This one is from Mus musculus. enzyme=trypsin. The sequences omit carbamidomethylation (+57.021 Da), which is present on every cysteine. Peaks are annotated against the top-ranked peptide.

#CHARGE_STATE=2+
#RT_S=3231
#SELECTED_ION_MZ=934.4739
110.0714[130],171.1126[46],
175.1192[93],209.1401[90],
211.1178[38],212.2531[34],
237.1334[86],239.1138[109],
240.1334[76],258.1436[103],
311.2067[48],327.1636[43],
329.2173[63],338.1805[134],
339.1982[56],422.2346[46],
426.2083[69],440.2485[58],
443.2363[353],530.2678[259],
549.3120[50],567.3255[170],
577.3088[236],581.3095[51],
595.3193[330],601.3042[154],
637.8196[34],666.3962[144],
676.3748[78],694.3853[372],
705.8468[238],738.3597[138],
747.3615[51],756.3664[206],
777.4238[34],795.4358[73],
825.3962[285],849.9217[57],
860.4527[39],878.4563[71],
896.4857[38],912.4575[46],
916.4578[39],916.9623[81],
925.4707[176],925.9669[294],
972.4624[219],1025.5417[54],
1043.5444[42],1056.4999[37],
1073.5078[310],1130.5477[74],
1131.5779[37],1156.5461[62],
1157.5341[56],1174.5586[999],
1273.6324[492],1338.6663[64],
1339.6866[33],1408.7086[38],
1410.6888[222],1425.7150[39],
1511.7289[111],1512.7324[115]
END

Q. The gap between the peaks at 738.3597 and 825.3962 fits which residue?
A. They sit 87.0365 apart, and that matches serine (S) (residue mass 87.0320).

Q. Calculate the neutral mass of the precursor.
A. 1866.933 Da. Working: subtract the proton mass 1.00728 from the m/z, then multiply by 2.

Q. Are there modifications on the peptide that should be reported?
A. None.

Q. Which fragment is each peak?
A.
* 175.12 = y1 +R
* 443.24 = y4 +PGN
* 530.27 = y5 +S
* 601.30 = y6 +A
* 738.36 = y7 +H
* 825.40 = y8 +S
* 972.46 = y9 +F
* 1073.51 = y10 +T
* 1174.56 = y11 +T
* 1273.63 = y12 +V
* 1410.69 = y13 +H
* 705.85 = y13++
* 1511.73 = y14 +T
* 756.37 = y14++
* 171.11 = b2 +LG
* 258.14 = b3 +S
* 595.32 = b6 +VTH
* 694.39 = b7 +V
* 795.44 = b8 +T
* 896.49 = b9 +T
* 1043.54 = b10 +F
* 1338.67 = b13 +SHA
* 1425.72 = b14 +S
* 426.21 = y4-NH3
* 1056.50 = y10-NH3
* 1156.55 = y11-H2O
* 1157.53 = y11-NH3
* 747.36 = y14-H2O++
* 240.13 = b3-H2O
* 339.20 = b4-H2O
* 440.25 = b5-H2O
* 577.31 = b6-H2O
* 676.37 = b7-H2O
* 777.42 = b8-H2O
* 1025.54 = b10-H2O
* 567.33 = a6
* 666.40 = a7
* 925.47 = parent-H2O++
* 925.97 = parent-NH3++
* 209.14 = HV-CO internal
* 211.12 = TH-CO internal
* 237.13 = HV internal
* 239.11 = TH internal
* 338.18 = VTH internal
* 110.07 = Imm-H
* 1512.73 = y14 iso1

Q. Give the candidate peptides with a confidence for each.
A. LGSVTHVTTFSHASPGNR
Reliability: near certain, 99%

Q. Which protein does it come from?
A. Smoothelin (Smtn, Q921U8), residues 519 to 536.

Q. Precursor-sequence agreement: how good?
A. The calculated value is m/z 934.4741, and the resulting error is -0.2 ppm.

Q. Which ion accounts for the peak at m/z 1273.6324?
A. That peak, m/z 1273.6324, is y12: the last 12 residues (VTTFSHASPGNR), charge 1+.